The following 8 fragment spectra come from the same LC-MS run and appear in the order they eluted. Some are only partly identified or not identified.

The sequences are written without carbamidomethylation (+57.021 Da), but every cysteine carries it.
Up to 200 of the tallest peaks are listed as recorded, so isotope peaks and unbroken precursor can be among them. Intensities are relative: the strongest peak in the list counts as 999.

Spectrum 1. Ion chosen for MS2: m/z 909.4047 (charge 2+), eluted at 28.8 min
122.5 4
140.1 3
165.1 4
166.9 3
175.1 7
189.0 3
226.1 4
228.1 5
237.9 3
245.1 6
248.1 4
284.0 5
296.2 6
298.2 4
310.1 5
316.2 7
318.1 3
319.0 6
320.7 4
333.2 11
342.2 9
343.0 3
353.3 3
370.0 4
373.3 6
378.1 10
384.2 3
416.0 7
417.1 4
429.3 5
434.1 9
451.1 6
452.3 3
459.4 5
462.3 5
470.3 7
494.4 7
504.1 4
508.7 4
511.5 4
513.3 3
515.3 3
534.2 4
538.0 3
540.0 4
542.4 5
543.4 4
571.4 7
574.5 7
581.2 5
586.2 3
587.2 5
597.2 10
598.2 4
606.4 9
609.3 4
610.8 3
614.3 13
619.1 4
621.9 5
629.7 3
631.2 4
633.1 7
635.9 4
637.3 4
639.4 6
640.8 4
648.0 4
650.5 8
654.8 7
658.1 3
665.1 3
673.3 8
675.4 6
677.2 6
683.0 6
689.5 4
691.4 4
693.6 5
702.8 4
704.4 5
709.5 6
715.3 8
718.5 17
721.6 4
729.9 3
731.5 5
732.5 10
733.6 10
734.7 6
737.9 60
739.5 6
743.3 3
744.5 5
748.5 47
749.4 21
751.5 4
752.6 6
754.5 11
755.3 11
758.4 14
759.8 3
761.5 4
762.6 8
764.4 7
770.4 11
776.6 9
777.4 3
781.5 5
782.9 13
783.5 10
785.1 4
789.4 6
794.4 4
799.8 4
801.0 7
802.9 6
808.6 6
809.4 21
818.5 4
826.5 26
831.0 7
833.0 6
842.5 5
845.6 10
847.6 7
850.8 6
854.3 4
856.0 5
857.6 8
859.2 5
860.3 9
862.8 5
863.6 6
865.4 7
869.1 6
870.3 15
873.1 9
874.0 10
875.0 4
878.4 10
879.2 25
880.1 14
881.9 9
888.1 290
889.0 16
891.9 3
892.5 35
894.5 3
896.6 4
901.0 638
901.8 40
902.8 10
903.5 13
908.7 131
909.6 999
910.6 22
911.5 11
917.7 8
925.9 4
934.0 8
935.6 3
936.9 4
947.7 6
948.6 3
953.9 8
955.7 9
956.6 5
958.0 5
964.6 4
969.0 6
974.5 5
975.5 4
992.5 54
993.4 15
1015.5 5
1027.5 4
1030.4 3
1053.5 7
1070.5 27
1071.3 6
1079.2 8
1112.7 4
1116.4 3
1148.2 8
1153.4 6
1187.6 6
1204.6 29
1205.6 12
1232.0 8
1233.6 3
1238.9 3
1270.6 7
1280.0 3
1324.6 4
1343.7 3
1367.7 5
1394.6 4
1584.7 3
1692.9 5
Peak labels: y7 (748.5), y9 (992.5), y11 (1204.6), y13^2 (737.9), b5 (614.3), b7 (826.5), b9 (1070.5), b7-NH3 (809.4), y7 13C (749.4), y9 13C (993.4), b9 13C (1071.3), y11 13C (1205.6)
Plausible peptides:
#1 (carb)-GNENRPDEDLSNTGTR: 0.80

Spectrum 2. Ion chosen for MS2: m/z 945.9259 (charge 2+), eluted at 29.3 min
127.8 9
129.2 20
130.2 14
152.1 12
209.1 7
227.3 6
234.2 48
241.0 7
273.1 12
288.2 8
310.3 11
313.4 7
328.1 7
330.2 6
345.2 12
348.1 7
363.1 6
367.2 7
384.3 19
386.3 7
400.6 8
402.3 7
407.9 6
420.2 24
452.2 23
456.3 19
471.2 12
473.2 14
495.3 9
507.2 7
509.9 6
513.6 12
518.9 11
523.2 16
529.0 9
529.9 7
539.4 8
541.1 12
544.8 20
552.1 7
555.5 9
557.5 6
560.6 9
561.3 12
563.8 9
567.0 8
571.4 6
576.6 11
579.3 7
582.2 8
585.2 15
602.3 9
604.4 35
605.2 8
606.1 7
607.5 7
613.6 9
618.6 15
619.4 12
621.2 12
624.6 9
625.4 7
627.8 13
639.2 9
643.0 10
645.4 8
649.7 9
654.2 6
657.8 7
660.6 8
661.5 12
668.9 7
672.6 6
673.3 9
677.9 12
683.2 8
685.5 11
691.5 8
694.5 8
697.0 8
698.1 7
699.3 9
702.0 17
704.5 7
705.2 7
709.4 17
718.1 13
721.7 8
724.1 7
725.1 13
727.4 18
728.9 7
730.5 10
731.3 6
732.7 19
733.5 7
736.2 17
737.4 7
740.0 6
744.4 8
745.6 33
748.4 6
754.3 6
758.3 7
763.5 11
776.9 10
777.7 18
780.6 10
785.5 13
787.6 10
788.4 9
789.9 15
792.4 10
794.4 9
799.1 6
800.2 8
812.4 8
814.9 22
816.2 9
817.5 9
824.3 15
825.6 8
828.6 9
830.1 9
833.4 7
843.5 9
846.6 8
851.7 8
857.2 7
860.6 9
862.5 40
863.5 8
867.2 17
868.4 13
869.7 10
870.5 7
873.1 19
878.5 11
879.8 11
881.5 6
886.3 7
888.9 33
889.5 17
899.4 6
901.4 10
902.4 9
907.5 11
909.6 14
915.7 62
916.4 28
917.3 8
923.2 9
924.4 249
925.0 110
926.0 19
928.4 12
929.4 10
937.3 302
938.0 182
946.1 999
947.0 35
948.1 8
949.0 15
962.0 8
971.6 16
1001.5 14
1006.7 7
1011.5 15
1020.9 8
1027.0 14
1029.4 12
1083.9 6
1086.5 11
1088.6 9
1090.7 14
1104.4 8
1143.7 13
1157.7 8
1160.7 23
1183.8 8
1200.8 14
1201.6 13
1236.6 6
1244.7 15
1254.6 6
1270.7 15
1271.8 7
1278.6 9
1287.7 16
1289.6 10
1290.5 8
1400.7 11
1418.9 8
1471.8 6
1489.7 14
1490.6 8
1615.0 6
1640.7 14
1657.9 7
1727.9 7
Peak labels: y2 (234.2), y4 (420.2), y5 (507.2), y6 (604.4), y7 (691.5), y9 (862.5), y12 (1160.7), y13 (1289.6), y15 (1489.7), y15^2 (745.6), y18^2 (888.9), b3 (273.1), b5 (473.2), b6 (602.3), b11 (1086.5), b13 (1287.7), b4-H2O (384.3), b10-H2O (1011.5), b17-NH3 (1640.7), precursor-H2O^2 (937.3), y6 13C (605.2), y9 13C (863.5), y13 13C (1290.5), y15 13C (1490.6)
Plausible peptides:
#1 (carb)-AGTEAEEAARGNSPSGESK: 0.85
Precursor mass error: +1.1 ppm | Bonds covered: 13 of 18

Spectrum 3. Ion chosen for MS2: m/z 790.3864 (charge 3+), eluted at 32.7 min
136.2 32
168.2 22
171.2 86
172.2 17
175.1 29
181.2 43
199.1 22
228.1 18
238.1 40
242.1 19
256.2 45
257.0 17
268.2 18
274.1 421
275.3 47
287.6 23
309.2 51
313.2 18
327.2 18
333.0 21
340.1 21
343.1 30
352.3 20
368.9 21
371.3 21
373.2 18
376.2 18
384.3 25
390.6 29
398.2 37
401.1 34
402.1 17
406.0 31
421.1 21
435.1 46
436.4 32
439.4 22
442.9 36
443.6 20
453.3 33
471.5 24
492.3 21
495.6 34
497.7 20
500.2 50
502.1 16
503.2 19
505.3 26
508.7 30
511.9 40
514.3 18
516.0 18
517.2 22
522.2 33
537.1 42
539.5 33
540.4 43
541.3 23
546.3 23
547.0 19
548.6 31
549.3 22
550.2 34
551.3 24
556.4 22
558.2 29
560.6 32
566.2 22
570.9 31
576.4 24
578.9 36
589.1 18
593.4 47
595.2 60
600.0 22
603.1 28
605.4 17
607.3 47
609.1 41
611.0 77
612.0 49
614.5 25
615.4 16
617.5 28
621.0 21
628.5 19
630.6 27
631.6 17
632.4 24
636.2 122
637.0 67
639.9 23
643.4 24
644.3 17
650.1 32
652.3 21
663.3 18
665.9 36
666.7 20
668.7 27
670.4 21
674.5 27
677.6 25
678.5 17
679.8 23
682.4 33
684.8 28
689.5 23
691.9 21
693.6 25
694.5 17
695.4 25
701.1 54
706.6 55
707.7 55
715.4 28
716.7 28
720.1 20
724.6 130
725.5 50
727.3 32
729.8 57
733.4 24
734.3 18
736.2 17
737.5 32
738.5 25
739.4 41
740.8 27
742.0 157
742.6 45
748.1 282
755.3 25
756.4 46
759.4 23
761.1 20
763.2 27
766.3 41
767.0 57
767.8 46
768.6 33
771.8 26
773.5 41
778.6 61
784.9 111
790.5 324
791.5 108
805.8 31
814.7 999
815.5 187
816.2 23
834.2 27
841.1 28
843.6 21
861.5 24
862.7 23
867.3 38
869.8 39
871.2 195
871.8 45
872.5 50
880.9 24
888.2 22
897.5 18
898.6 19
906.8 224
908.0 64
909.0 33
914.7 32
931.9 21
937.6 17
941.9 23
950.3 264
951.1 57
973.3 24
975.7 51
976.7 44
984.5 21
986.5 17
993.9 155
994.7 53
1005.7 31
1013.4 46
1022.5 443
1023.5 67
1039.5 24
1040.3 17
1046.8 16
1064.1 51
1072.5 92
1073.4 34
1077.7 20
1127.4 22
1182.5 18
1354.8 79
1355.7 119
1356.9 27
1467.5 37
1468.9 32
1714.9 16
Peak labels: y1 (175.1), y2 (274.1), y4 (517.2), y10 (1072.5), y12^2 (636.2), y16^2 (814.7), y17^2 (871.2), y18^2 (906.8), y19^2 (950.3), y20^2 (993.9), y21^2 (1022.5), y23^3 (748.1), b7 (558.2), y10 13C (1073.4)
Plausible peptides:
#1 AGPTGSSALPGSN(deam)AQGSSARPQDVR: 0.45
#2 AGPTGSSALPGSNAQGSSARPQ(deam)DVR: 0.40
#3 AGPTGSSALPGSNAQ(deam)GSSARPQDVR: 0.05
Too few site-determining ions to place the modification firmly.

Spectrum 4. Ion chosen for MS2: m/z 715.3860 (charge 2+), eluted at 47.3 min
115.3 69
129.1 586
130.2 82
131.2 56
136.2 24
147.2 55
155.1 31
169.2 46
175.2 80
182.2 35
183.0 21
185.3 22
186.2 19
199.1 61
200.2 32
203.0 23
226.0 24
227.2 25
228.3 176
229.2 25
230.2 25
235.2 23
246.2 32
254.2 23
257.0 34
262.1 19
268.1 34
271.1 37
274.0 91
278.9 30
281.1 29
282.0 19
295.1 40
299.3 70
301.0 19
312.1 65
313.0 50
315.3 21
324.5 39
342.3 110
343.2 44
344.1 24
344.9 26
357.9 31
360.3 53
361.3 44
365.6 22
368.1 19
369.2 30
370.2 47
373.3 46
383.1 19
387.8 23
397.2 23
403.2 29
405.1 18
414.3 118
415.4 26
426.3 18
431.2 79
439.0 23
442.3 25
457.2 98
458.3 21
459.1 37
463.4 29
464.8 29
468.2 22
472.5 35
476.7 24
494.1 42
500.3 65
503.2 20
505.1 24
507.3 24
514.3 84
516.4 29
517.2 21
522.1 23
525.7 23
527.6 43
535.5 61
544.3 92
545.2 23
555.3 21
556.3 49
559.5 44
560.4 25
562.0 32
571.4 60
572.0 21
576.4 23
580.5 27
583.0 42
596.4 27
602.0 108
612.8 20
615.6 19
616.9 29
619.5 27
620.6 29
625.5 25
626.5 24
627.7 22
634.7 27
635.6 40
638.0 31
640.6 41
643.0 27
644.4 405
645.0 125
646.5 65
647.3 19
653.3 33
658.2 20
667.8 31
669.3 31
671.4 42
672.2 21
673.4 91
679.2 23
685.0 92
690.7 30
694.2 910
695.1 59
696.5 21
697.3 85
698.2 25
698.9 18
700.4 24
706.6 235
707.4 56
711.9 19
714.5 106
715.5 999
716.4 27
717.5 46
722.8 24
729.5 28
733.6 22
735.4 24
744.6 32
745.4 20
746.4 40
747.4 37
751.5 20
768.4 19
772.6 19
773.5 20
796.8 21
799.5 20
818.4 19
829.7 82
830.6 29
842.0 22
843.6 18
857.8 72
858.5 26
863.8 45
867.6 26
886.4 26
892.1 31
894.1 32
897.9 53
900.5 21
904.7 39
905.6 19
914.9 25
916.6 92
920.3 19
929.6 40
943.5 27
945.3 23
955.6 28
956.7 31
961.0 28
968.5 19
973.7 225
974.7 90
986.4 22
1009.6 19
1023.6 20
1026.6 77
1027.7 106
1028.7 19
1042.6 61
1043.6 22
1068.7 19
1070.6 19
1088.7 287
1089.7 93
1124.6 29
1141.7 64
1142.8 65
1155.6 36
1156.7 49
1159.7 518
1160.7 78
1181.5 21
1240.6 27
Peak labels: y1 (147.2), y2 (246.2), y3 (360.3), y4 (431.2), y5 (544.3), y6 (673.4), y8 (829.7), y9 (916.6), y10 (973.7), y11 (1088.7), y12 (1159.7), y13^2 (644.4), b2 (271.1), b3 (342.3), b4 (457.2), b5 (514.3), b9 (886.4), y1-H2O (129.1), y2-H2O (228.3), y4-NH3 (414.3), y10-H2O (955.6), y12-H2O (1141.7), b2-NH3 (254.2), precursor-H2O^2 (706.6), b4 13C (458.3), y5 13C (545.2), y8 13C (830.6), y10 13C (974.7), y11 13C (1089.7), y12 13C (1160.7)
Plausible peptides:
#1 (carb)-VKADGSGVELANVK: 0.90
Precursor mass error: +0.1 ppm | Bonds covered: 12 of 13

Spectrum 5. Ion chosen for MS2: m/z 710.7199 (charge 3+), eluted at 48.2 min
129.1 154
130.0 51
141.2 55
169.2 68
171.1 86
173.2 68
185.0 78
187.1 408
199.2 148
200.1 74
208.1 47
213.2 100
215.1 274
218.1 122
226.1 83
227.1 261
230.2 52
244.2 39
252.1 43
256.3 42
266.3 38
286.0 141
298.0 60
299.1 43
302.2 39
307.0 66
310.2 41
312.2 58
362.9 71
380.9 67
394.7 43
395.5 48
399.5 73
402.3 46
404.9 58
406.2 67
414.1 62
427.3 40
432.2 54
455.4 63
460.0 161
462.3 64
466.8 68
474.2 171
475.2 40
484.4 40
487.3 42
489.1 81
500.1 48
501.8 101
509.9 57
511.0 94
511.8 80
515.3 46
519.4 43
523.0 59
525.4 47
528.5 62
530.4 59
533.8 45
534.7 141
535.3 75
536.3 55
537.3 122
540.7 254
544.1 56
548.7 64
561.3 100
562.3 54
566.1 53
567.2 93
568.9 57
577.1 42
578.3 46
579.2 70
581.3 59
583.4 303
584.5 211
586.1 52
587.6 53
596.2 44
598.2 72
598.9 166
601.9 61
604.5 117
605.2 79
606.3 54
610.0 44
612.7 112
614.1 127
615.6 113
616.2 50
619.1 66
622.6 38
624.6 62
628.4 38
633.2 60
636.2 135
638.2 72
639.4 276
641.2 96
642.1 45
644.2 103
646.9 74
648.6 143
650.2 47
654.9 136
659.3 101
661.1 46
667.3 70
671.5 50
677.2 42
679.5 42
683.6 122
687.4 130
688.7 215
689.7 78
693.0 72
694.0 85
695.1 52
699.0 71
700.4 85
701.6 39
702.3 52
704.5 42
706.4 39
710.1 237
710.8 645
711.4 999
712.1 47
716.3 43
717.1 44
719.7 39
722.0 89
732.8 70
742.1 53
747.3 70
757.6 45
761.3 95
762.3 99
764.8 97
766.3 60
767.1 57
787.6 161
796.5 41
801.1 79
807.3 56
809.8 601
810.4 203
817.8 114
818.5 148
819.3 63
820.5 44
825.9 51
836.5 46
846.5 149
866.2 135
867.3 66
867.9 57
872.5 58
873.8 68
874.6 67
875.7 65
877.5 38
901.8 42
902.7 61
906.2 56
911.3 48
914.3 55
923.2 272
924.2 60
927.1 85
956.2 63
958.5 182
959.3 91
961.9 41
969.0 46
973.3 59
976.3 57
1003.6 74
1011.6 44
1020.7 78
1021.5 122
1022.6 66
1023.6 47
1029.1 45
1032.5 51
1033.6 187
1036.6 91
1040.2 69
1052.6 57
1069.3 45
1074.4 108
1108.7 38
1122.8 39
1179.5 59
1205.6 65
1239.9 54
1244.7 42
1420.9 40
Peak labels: y2 (218.1), y6 (583.4), y10 (1020.7), y10^2 (511.0), y11^2 (561.3), y14 (1420.9), y15^2 (761.3), y16^2 (809.8), y16^3 (540.7), y18^2 (923.2), y19^2 (958.5), y19^3 (639.4), b2 (215.1), b3 (286.0), b12^2 (604.5), a2 (187.1)
Plausible peptides:
#1 TIAPEPTPN(deam)STPVIKPPGNAK: 0.45
#2 TIAPEPTPNSTPVIKPPGN(deam)AK: 0.45
Too few site-determining ions to place the modification firmly.

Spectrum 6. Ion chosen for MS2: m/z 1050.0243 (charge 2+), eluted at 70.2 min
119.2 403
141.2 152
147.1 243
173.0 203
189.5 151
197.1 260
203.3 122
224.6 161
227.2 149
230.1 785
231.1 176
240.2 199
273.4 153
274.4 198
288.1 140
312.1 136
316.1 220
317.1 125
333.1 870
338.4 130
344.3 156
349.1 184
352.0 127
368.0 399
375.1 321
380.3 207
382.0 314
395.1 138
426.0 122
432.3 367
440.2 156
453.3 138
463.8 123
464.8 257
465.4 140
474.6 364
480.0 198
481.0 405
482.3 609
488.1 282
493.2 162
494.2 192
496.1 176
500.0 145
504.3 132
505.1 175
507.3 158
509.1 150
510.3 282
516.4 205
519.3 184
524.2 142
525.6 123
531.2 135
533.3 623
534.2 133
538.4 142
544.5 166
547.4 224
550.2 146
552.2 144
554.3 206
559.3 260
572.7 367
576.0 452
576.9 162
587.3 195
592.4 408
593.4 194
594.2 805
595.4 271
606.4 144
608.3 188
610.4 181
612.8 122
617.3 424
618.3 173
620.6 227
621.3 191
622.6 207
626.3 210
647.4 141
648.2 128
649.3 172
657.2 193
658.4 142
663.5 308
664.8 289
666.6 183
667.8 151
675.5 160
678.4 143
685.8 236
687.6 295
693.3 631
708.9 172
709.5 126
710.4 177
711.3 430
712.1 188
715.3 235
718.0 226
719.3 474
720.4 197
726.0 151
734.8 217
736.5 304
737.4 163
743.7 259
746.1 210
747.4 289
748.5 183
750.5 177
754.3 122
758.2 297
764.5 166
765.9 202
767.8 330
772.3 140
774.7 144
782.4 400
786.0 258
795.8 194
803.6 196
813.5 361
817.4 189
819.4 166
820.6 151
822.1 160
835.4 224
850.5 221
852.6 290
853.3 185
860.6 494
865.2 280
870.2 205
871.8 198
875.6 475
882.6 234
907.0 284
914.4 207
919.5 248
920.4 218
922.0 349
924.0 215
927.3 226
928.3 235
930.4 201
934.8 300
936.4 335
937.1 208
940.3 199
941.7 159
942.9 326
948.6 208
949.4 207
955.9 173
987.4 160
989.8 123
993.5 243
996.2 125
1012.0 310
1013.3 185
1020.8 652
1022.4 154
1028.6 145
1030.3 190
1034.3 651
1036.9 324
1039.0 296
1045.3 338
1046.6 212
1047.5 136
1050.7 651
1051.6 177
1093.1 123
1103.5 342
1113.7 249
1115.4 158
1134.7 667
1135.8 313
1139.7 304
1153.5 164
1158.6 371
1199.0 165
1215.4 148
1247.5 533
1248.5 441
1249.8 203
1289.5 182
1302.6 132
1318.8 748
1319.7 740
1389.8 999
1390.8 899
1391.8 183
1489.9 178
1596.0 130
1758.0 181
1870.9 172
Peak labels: y2 (274.4), y3 (375.1), y4 (432.3), y5 (519.3), y7 (663.5), y9 (835.4), y14 (1318.8), b3 (382.0), b5 (510.3), y9-H2O (817.4), b5-NH3 (493.2), b6-NH3 (649.3), b9-H2O (948.6), y14 13C (1319.7)
Plausible peptides:
#1 RPQGARNDAAEPTASGSGTVR isolated at M+1: 0.65

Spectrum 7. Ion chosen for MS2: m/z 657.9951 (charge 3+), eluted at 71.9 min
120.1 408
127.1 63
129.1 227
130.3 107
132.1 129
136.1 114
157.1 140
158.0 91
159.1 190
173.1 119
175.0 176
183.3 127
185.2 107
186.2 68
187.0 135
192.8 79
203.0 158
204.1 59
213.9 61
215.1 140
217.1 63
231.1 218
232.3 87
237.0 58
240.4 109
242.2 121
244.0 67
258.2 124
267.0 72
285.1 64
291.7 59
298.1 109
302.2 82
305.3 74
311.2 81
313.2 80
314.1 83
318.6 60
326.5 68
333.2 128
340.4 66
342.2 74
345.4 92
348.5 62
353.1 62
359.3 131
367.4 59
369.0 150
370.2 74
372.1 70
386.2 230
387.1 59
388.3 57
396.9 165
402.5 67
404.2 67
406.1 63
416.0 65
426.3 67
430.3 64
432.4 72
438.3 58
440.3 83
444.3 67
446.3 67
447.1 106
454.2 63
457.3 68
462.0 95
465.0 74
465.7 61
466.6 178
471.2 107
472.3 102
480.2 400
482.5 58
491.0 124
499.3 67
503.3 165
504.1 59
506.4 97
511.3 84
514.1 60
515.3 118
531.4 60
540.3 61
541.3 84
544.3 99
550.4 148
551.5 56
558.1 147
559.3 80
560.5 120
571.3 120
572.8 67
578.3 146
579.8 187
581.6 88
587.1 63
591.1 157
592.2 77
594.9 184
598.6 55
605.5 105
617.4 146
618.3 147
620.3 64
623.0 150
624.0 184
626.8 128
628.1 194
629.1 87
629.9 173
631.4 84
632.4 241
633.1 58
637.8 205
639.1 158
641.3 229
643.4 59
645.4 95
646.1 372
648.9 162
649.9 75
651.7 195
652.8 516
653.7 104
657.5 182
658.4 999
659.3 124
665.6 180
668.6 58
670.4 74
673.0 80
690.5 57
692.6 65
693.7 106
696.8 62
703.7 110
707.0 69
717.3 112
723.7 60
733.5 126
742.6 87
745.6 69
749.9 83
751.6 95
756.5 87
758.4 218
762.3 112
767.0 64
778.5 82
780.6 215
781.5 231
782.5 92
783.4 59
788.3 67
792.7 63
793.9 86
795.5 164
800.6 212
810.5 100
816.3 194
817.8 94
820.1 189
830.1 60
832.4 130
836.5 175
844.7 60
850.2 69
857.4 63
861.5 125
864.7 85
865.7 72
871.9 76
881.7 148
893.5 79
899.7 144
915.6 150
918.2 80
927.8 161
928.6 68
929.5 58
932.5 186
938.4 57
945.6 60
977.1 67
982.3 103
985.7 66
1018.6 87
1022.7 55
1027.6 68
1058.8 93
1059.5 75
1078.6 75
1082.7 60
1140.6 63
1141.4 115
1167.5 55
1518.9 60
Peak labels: y1 (175.0), y4 (480.2), y8 (780.6), y14^2 (751.6), b4 (471.2), b5 (618.3), b8 (932.5), b15^2 (795.5), y1-H2O or y2^2 (157.1), y11^2 or y5-NH3 (578.3), imm. F (120.1)
Plausible peptides:
#1 (carb)-GKELFAQDLFGGADPAHR: 0.40

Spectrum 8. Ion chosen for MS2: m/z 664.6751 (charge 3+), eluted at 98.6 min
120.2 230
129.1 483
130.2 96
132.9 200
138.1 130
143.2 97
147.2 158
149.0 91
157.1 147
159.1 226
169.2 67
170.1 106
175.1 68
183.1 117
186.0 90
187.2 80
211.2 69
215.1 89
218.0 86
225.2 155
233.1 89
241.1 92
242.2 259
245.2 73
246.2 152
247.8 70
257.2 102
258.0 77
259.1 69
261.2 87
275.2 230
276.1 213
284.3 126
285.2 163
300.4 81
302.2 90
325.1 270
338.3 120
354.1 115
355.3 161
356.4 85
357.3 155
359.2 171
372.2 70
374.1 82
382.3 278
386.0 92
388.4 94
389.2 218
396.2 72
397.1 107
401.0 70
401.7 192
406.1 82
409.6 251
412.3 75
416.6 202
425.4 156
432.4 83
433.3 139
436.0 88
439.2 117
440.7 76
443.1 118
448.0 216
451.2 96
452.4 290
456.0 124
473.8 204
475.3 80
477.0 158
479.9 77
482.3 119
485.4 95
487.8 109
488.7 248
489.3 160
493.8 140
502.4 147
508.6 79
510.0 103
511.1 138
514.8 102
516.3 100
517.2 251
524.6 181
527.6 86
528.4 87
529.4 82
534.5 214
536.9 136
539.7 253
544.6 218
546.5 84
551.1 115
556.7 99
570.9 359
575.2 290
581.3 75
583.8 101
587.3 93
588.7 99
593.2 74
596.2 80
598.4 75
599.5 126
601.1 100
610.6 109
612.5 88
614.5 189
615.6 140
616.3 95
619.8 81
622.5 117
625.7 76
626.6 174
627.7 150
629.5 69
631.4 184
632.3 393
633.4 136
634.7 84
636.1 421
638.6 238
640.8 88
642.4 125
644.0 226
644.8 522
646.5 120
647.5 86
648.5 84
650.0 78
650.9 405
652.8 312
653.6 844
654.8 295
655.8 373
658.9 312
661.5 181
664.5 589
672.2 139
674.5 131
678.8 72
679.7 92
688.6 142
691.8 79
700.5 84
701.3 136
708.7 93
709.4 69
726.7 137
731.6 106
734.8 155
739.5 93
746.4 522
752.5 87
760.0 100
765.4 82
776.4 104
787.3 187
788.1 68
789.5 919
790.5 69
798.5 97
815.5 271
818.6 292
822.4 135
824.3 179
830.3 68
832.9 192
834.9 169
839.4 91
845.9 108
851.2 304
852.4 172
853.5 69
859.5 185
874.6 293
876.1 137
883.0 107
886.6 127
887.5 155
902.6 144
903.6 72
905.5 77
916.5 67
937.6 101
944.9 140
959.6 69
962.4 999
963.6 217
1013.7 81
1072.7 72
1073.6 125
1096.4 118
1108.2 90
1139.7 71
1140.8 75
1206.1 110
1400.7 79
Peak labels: y1 (147.2), y2 (275.2), y3 (388.4), y4 (517.2), y5 (632.3), y6 (818.6), y7 (905.5), y8 (962.4), b1 (157.1), b3 (432.4), b5 (674.5), b6 (789.5), b7 (902.6), b9^2 (544.6), b14^2 (859.5), a1 or y1-H2O (129.1), precursor-H2O^3 (658.9), imm. F (120.2), imm. W (159.1), y5 13C (633.4), b6 13C (790.5), b7 13C (903.6), y8 13C (963.6)
Plausible peptides:
#1 (carb)-LFKIEDLQGSWDEIQK: 0.55

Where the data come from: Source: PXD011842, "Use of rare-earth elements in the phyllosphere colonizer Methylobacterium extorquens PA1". The analysed material came from Methylorubrum extorquens PA1. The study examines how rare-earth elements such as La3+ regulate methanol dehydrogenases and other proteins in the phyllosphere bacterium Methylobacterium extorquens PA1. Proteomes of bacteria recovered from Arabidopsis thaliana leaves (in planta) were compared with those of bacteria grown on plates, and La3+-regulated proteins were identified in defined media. Conditions of this sample: strain: PA1; material: bacterial cells; setting: in planta (Arabidopsis thaliana phyllosphere). Digestion protease: trypsin. Run on Orbitrap Fusion, fragmented with HCD. Fragment m/z values are accurate only to about 0.5.